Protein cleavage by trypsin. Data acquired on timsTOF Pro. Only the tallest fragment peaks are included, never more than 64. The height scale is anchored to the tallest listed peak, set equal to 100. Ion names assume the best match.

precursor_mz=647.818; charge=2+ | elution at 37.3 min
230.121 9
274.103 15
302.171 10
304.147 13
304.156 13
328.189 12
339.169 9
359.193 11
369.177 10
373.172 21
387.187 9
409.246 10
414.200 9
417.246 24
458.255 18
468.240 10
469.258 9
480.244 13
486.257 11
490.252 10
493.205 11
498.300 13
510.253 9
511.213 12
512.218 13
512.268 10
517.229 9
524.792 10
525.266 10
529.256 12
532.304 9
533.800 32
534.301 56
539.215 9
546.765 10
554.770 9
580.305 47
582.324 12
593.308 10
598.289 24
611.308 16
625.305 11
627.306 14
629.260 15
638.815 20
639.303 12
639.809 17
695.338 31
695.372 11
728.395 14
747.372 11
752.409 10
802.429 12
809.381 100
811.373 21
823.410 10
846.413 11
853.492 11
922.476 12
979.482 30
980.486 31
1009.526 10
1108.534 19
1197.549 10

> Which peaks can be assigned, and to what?
y2 +ER = 304.16; y3 +L = 417.25; y4 +Y = 580.31; y5 +D = 695.34; y6 +N = 809.38; y7 +I = 922.48; y8 +G = 979.48; y8^2 = 490.25; y9 +E = 1108.53; y9^2 = 554.77; y10^2 +S = 598.29; b4 = 373.17; b5 +I = 486.26; y5-H2O^2 = 339.17; b5-H2O = 468.24; prec-H2O^2 = 638.82; prec-NH3^2 = 639.30; int SEG = 274.10; int SEGI = 387.19; int EGIN = 414.20; prec-NH3^2 iso1 = 639.81; y8 iso1 = 980.49

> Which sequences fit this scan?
{"VSEGINDYLER": "99%"}

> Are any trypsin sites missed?
No.

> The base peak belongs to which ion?
At m/z 809.381: y6, corresponding to the last 6 residues (NDYLER), charge 1+.

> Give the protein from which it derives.
Dihydroorotate dehydrogenase (pyrD, A0A5C6L6T5), residues 278 to 288.

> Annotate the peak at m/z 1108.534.
The ion y9 accounts for m/z 1108.534: the last 9 residues (EGINDYLER), charge 1+.